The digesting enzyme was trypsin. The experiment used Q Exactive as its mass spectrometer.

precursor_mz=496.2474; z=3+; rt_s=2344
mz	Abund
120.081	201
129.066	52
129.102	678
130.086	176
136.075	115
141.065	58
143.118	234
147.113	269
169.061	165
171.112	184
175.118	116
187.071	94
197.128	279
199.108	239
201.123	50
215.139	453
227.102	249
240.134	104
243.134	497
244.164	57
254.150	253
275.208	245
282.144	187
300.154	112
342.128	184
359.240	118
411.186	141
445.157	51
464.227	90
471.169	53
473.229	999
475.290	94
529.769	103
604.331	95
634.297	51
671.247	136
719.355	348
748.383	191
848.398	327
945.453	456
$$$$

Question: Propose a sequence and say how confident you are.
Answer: EGLELPEDEAEKK, probability 0.99

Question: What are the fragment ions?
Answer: 129.102 y1-H2O | 130.086 y1-NH3 | 143.118 int GL-CO | 147.113 y1 | 169.061 b2-H2O | 171.112 int GL | 187.071 b2 | 199.108 int PE-CO | 215.139 int LE-CO | 227.102 int PE | 243.134 int LE | 275.208 y2 | 282.144 b3-H2O | 300.154 b3 | 342.128 int PED | 411.186 b4-H2O | 445.157 int EDEA | 464.227 y8-H2O(2+) | 471.169 int PEDE | 473.229 y8(2+) | 475.290 y4 | 529.769 y9(2+) | 604.331 y5 | 671.247 int PEDEAE | 719.355 y6 | 848.398 y7 | 945.453 y8

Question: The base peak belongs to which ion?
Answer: The ion y8(2+) gives the peak at m/z 473.229; it corresponds to the last 8 residues (PEDEAEKK), charge 2+.

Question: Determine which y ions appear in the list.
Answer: y1, y2, y4, y5, y6, y7, y8 and y9.

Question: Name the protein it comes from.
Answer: Histidine kinase/HSP90-like ATPase domain-containing protein (DPMN_094843, A0A9D4L5F0), residues 537 to 549.